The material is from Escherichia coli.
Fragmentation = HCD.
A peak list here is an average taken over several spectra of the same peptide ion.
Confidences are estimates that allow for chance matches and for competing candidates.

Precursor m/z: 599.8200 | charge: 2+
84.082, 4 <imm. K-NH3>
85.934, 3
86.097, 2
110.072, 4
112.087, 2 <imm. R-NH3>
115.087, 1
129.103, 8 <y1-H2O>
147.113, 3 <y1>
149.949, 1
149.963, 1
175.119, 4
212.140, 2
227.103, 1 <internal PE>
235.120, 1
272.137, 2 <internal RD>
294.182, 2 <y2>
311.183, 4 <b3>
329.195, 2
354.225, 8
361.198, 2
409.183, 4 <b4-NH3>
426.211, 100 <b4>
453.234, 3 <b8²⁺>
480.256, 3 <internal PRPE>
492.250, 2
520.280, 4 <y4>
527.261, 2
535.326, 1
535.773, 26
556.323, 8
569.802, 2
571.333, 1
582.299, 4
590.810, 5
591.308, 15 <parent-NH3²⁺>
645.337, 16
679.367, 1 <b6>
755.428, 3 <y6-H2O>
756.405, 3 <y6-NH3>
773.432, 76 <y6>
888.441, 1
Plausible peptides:
  PGRDPRPEFK [99%]
Mods: none
Molecular formula: C53H83N17O15
Calculated mass: 1197.6255 Da
Share of listed intensity explained: 70%
Bonds covered: 5 of 9
From protein: Protein YhgF (yhgF, P46837)
Residues whose order the peaks leave open: P1-R3, P5-R6, P7-E8